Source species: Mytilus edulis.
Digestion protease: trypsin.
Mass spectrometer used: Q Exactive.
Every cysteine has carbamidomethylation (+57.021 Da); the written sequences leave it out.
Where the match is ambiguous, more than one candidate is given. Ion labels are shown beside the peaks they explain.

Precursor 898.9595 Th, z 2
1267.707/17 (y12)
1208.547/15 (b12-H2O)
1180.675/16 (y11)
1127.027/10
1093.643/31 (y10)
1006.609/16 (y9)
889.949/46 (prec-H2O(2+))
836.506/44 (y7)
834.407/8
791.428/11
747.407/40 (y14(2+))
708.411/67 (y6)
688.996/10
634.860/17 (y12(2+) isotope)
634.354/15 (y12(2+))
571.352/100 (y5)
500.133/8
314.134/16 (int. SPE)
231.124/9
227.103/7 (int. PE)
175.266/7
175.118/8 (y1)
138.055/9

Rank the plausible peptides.
ESSPESSSGIKHPVTVR
Assignment confidence: 99%
Close rivals: none close

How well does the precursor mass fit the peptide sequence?
Calculated m/z: 898.9605; error: -1.1 ppm.

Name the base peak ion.
The signal at m/z 571.352 is annotated y5: the last 5 residues (PVTVR), charge 1+.

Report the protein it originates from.
L-2-hydroxyglutarate dehydrogenase, mitochondrial (MEDL_41068, A0A8S3TBA5), residues 167 to 183.

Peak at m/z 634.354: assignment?
m/z 634.354: y12(2+), the last 12 residues (SSSGIKHPVTVR), charge 2+.